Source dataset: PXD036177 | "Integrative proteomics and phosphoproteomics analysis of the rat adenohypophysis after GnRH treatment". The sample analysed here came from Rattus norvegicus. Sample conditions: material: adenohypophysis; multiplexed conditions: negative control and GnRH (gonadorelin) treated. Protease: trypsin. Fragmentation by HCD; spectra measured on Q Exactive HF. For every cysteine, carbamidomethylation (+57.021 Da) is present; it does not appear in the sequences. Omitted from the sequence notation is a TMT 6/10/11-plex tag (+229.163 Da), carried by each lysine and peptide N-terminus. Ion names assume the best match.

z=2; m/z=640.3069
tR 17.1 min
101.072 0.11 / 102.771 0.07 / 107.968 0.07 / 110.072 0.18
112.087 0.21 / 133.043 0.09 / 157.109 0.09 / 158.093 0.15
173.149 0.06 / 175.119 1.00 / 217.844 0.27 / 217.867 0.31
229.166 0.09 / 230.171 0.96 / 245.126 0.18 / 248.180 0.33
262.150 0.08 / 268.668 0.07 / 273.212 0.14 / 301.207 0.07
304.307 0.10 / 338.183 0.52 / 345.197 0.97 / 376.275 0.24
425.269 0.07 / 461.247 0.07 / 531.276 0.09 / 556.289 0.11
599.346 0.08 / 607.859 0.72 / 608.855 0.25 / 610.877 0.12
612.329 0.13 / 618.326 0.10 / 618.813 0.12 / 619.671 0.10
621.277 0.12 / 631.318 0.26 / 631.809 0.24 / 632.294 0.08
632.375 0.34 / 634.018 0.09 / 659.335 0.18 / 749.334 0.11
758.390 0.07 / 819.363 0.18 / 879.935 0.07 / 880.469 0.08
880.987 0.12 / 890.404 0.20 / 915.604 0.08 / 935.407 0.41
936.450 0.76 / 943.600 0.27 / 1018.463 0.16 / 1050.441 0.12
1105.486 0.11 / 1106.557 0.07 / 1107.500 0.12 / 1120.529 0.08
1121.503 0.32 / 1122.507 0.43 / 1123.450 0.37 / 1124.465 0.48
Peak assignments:
mz,ion
101.072,immonium Q
112.087,immonium R-NH3
133.043,immonium C(cam)
157.109,y1-H2O
158.093,y1-NH3
175.119,y1
230.171,cleaved tag
245.126,y2-NH3
262.150,y2
345.197,b1
461.247,y4
531.276,b2
621.277,y5
659.335,b3
749.334,y6
819.363,b4
890.404,b5
935.407,y7
1018.463,b6
1105.486,b7
Assignment: DWQCAQSR (99%)
PTMs: only the fixed ones | Chemical formula: C50[13C]4H83N16[15N]O17S | Precursor mass error: +1.1 ppm | Cleavages seen: 7 of 7 | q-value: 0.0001 | Source protein: EF-hand calcium binding domain 7 (Efcab7, A0A8I5Y0R4) | Taxon: Rattus norvegicus | Neutral mass: 1278.599 Da